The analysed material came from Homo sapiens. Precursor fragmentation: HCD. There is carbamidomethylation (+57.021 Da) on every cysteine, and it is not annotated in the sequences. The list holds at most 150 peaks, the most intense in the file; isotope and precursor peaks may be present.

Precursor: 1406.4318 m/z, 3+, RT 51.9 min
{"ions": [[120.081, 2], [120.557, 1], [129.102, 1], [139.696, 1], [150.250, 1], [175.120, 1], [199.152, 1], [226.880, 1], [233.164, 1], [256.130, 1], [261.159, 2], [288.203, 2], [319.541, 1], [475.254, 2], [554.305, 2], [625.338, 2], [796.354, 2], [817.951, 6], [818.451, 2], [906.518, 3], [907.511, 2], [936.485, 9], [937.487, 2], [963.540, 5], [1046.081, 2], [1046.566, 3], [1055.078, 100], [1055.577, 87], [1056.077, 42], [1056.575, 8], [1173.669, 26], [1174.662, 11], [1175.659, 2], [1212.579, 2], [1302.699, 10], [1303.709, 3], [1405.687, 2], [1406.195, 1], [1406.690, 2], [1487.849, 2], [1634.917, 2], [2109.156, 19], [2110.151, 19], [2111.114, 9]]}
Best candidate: SVMLQVDVDTVKGGLKLNPNFLVDFGKEPLGPALAHELR
Confidence: fairly high
Mods: none
Precursor error: +0.4 ppm
Matched intensity: 90%
Bonds covered: 11 of 38
Protein match: Methanethiol oxidase (SELENBP1, Q13228)
Position in protein: 422-460
Stretches of unproven order: S1-N20, F21-D24, G26-K27, P29-L30, P32-L34, H36-E37
Peaks accounted for:
120.08 → immonium F
175.12 → y1
233.16 → int(FL-CO)
261.16 → int(FL)
288.20 → y2
475.25 → int(FLVD)
554.31 → y4
625.34 → y5
817.95 → y15++
818.45 → y15++ M+1
906.52 → y8
963.54 → y9
1046.08 → b20-H2O++
1046.57 → b20-NH3++
1055.08 → b20++
1055.58 → b20++ M+1
1056.08 → b20++ M+2
1056.58 → b20++ M+3
1173.67 → y11
1174.66 → y11 M+1
1175.66 → y11 M+2
1302.70 → y12
1303.71 → y12 M+1
1487.85 → y14
1634.92 → y15
2109.16 → b20
2110.15 → b20 M+1